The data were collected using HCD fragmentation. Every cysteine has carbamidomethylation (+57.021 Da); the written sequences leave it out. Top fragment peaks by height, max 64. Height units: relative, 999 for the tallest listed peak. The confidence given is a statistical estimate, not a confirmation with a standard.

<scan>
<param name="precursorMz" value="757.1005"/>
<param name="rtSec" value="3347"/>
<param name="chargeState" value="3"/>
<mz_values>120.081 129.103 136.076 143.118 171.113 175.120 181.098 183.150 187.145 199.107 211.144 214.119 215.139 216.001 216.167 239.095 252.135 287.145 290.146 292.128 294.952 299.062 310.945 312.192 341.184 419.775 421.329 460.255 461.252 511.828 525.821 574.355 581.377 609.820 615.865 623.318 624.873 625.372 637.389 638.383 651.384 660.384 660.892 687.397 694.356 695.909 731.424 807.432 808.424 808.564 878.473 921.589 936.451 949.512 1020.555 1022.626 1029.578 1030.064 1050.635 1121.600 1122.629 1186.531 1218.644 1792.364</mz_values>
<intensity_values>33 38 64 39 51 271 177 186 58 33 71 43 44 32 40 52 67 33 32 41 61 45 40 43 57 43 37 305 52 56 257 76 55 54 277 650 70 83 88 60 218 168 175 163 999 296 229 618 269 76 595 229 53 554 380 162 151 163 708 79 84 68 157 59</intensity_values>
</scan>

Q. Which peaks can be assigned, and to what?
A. {"y(1) +R": 175.120, "y(2) +D": 290.146, "y(4) +GL": 460.255, "y(5) +Y": 623.318, "y(6) +A": 694.356, "y(7) +I": 807.432, "y(8) +A": 878.473, "y(9) +A": 949.512, "y(10) +A": 1020.555, "y(11) +T": 1121.600, "b(2) +GL": 171.113, "b(12)^2": 625.372, "b(13)^2 +A": 660.892, "a(2)": 143.118, "internal LP-CO": 183.150, "internal LP": 211.144, "internal AAA": 214.119, "internal AYG": 292.128, "imm(Y)": 136.076}

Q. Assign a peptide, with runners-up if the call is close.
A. GLKVLPIINEATAAAIAYGLDR - probable

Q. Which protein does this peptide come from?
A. Putative heat shock 70 kDa protein 7 (HSPA7, P48741), residues 168 to 189.

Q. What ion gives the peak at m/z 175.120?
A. The ion y(1) gives the peak at m/z 175.120; it corresponds to the last residue (R), charge 1+.

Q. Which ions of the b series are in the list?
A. b2, b12 and b13.